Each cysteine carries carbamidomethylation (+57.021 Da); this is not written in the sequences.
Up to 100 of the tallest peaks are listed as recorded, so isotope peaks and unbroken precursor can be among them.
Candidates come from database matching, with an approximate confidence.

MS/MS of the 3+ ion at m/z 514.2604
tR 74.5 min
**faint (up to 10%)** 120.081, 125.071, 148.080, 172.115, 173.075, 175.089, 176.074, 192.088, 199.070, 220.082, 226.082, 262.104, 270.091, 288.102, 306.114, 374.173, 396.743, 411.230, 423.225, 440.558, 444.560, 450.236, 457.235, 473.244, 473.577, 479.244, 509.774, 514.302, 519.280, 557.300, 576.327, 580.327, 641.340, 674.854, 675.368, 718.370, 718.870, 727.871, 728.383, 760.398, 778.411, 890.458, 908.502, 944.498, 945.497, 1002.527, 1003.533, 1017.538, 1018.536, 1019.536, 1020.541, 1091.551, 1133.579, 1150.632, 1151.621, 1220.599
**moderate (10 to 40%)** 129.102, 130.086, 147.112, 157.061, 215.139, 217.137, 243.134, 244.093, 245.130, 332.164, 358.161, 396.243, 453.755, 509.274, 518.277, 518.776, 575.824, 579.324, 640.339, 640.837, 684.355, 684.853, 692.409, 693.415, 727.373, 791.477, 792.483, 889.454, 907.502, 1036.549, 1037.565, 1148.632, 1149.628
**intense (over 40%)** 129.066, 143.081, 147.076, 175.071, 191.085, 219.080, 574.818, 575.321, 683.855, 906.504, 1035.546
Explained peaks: 147.112 = y1, 423.225 = y3, 579.324 = y4, 692.409 = y5, 791.477 = y6, 396.243 = y6^2, 906.504 = y7, 453.755 = y7^2, 1035.546 = y8, 518.277 = y8^2, 1148.632 = y9, 574.818 = y9^2, 640.339 = y10^2, 683.855 = y11^2, 727.373 = y12^2, 175.071 = b2, 262.104 = b3, 129.102 = y1-18, 130.086 = y1-17, 1017.538 = y8-18, 509.274 = y8-18^2, 674.854 = y11-18^2, 718.370 = y12-18^2, 157.061 = b2-18, 244.093 = b3-18, 147.076 = a2, 191.085 = int. SM-28, 215.139 = int. LE-28, 217.137 = int. ML-28, 219.080 = int. SM, 243.134 = int. LE, 245.130 = int. ML, 288.102 = int. SSM-18, 306.114 = int. SSM, 332.164 = int. SML, 358.161 = int. LED, 374.173 = int. MLE, 120.081 = imm. F, 148.080 = a2 isotope, 176.074 = b2 isotope, 192.088 = int. SM-28 isotope, 220.082 = int. SM isotope, 396.743 = y6^2 isotope, 509.774 = y8-18^2 isotope, 518.776 = y8^2 isotope, 519.280 = y8^2 2nd isotope, 575.321 = y9^2 isotope, 575.824 = y9^2 2nd isotope, 576.327 = y9^2 3rd isotope, 580.327 = y4 isotope, 640.837 = y10^2 isotope, 641.340 = y10^2 2nd isotope, 684.355 = y11^2 isotope, 684.853 = y11^2 2nd isotope, 693.415 = y5 isotope, 718.870 = y12-18^2 isotope, 727.871 = y12^2 isotope, 792.483 = y6 isotope, 907.502 = y7 isotope, 908.502 = y7 2nd isotope, 1018.536 = y8-18 isotope, 1019.536 = y8-18 2nd isotope, 1036.549 = y8 isotope, 1149.628 = y9 isotope, 1150.632 = y9 2nd isotope
Ranking:
1. SSSMLEDVLRFEK (99%)
Modifications: none | Formula: C66H109N17O23S | Precursor error: -0.6 ppm | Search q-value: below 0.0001

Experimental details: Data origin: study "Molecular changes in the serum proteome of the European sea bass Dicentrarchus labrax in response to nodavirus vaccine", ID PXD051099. In terms of species, the sample is from Dicentrarchus labrax. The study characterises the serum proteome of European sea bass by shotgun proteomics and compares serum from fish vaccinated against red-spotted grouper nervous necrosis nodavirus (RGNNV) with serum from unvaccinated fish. Experimental condition: material: blood serum. Protease: trypsin. Measured on Orbitrap Exploris 480.